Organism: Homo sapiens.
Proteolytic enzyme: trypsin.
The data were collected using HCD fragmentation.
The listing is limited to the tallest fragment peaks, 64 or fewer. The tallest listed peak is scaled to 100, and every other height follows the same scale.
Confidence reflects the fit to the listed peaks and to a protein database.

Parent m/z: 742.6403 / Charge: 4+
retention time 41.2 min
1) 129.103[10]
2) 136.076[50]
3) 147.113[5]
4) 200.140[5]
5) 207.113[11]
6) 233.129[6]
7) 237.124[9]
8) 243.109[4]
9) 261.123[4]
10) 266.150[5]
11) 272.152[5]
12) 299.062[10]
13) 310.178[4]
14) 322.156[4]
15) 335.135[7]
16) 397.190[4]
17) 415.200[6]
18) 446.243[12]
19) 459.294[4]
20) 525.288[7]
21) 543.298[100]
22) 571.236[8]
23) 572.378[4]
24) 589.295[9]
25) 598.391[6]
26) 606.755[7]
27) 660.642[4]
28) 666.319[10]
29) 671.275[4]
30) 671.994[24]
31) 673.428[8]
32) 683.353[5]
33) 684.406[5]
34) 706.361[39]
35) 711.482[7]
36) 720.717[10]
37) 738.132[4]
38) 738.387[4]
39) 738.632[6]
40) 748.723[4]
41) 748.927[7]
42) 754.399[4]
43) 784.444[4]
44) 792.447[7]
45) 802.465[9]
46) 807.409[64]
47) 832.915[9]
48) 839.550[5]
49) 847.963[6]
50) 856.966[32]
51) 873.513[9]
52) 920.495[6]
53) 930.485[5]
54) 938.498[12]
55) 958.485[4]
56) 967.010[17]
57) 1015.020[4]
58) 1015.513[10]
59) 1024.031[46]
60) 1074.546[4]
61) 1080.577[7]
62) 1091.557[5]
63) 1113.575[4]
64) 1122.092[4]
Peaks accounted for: 147.11 [y1 +K]; 446.24 [y4 +PAM]; 543.30 [y5 +P]; 272.15 [y5++]; 706.36 [y6 +Y]; 807.41 [y7 +T]; 920.50 [y8 +I]; 1091.56 [y10 +GN]; 129.10 [b2++ +KK]; 598.39 [b5 +LEV]; 711.48 [b6 +L]; 684.41 [b12++]; 748.93 [b13++ +E]; 792.45 [b14++ +S]; 856.97 [b15++ +E]; 938.50 [b16++ +Y]; 967.01 [b17++ +G]; 1024.03 [b18++ +N]; 1080.58 [b19++ +I]; 720.72 [b19+++]; 754.40 [b20+++ +T]; 847.96 [b15-H2O++]; 1015.02 [b18-H2O++]; 1015.51 [b18-NH3++]; 1122.09 [b20-H2O++]; 738.13 [precursor-NH3++++]; 233.13 [YP-CO internal]; 261.12 [YP internal]; 266.15 [PPA internal]; 335.14 [YGN internal]; 397.19 [PPAM internal]; 136.08 [imm(Y)]; 738.39 [precursor-NH3++++ isotope]; 738.63 [precursor-NH3++++ 2nd isotope]
Peptide call: KKLEVLQSQKGQESEYGNITYPPAMK isolated at M+1
Posterior probability: 90%
Calculated monoisotopic mass: 2965.5219 Da
Intensity explained: 72%
Bond coverage: 15 of 25
Taxon: Homo sapiens
Measured neutral mass: 2966.532 Da (M+1 peak)
Stretches of unproven order: L3-V5, Q7-Q12, P23-M25